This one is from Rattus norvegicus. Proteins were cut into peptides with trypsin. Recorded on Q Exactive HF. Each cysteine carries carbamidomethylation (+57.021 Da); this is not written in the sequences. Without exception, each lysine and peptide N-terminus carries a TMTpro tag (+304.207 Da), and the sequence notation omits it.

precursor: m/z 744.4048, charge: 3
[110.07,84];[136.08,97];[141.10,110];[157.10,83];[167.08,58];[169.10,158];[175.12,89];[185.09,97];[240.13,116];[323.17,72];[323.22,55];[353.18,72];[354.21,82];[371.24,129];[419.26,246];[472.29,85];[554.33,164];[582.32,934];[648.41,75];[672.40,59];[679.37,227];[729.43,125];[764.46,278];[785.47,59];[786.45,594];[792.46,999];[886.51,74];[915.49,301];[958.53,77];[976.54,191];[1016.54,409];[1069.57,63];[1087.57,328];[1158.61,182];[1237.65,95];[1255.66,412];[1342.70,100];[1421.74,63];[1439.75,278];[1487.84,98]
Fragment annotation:
175.12	y(1)+
371.24	y(3)+
472.29	y(4)+
672.40	y(6)+
729.43	y(7)+
786.45	y(8)+
915.49	y(9)+
1016.54	y(10)+
1087.57	y(11)+
1158.61	y(12)+
1255.66	y(13)+
1342.70	y(14)+
1439.75	y(15)+
419.26	b(1)+
582.32	b(2)+
679.37	b(3)+
792.46	b(4)+
976.54	b(6)+
354.21	y(3)-NH3+
1069.57	y(11)-H2O+
1237.65	y(13)-H2O+
1421.74	y(15)-H2O+
958.53	b(6)-H2O+
554.33	a(2)+
764.46	a(4)+
141.10	internal-PA-CO
157.10	internal-PS-CO
167.08	internal-PS-H2O
169.10	internal-PA
185.09	internal-PS
240.13	internal-PAA
353.18	internal-PSPA
136.08	imm Y
Candidate: NYPLPSPAATEGGSLTPVR
Reliability: 0.99
Modifications: only the fixed ones
Molecular formula: C93[13C]7H160N24[15N]2O31
Theoretical neutral mass: 2230.1918 Da
Error: +0.3 ppm
Bonds covered: 16 of 18
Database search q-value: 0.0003
From protein: Regulatory associated protein of MTOR, complex 1 (Rptor, D3ZDU2)
Location: 709-727
Taxon: Rattus norvegicus
Measured neutral mass: 2230.193 Da
Order not fixed by the main ion series: S14-L15, P17-V18